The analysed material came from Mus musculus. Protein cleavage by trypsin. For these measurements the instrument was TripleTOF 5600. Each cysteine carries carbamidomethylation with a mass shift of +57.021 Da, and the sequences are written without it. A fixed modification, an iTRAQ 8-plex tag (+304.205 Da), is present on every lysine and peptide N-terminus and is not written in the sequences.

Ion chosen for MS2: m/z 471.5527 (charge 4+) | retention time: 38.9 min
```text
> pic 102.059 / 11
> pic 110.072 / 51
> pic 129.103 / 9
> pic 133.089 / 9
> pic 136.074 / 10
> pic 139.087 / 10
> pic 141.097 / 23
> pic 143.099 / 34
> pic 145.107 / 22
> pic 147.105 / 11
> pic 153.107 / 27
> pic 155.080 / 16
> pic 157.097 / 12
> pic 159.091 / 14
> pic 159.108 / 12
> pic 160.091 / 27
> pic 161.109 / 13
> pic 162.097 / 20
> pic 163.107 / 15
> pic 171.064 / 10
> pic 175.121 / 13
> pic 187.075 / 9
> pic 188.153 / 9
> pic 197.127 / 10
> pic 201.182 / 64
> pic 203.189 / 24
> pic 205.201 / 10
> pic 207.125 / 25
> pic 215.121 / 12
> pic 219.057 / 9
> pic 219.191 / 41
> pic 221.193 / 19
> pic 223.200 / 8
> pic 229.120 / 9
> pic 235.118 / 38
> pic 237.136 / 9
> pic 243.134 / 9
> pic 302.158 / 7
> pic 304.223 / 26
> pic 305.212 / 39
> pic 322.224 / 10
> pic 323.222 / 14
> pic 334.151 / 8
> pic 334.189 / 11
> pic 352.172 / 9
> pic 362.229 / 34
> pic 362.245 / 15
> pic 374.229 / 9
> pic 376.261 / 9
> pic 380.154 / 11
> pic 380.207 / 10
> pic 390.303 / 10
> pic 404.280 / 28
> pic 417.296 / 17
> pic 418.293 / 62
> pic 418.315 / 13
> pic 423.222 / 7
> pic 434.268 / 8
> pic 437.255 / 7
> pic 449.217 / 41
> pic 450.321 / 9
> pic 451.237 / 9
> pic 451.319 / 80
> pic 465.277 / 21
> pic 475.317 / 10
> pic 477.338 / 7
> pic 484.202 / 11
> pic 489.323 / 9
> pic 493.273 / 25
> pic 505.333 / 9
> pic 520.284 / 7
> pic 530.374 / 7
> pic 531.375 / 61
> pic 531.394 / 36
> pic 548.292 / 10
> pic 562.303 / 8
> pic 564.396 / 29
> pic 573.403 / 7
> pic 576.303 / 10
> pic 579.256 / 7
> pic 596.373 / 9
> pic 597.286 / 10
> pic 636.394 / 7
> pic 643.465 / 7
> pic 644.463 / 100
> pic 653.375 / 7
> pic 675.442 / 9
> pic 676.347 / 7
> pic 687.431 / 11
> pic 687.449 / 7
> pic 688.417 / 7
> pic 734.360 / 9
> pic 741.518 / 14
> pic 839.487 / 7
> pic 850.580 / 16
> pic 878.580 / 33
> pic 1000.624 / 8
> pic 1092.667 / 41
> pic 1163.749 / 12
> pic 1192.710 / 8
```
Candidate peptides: {"LILPHVDVQLK": 0.99}
Modified residues: only the fixed ones
Formula: C74[13C]14H151N21[15N]2O21
Calculated mass: 1882.1865 Da
Bonds covered: 10 of 10
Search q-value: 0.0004
Protein's organism: Mus musculus
Measured neutral mass: 1882.182 Da
Stretches of unproven order: none
Peak annotations:
644.463 b3+
451.319 y1+
418.293 b1+
531.375 b2+
110.072 Imm-H
1092.667 b7+
305.212 intact tag
878.580 b5+
564.396 y2+
850.580 a5+
741.518 b4+
334.189 internal-PHV
390.303 a1+
596.373 b8++
489.323 b6++
675.442 y3-NH3+